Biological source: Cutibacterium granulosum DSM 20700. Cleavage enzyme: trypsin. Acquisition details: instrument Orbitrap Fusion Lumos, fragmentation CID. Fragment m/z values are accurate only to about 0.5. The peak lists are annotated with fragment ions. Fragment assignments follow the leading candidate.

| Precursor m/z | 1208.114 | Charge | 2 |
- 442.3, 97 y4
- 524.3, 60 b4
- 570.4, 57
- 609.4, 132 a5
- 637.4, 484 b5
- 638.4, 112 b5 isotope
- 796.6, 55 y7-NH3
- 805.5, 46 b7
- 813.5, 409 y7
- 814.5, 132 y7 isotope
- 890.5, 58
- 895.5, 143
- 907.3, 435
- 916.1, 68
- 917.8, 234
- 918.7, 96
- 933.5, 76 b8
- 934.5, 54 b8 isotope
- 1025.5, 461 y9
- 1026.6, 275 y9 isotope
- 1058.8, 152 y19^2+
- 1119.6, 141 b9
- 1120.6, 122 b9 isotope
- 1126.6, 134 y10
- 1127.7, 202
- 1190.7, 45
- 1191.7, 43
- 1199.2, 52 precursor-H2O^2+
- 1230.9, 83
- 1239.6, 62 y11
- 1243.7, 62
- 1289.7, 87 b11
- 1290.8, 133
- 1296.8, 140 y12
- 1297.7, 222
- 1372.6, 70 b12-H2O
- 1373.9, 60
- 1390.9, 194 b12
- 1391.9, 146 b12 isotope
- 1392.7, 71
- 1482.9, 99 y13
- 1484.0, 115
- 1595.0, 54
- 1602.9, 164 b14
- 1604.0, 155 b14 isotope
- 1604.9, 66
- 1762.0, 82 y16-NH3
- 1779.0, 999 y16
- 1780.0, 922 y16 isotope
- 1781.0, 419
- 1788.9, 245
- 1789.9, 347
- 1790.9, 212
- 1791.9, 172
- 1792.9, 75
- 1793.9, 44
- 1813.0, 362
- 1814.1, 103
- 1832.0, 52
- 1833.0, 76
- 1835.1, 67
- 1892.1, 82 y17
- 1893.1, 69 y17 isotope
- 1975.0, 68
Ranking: {"WLSHLPAQWGLTPDNQEGPIR": "99%"}
Theoretical neutral mass: 2414.2131 Da; Cleavages seen: 11 of 20; Observed mass: 2414.213 Da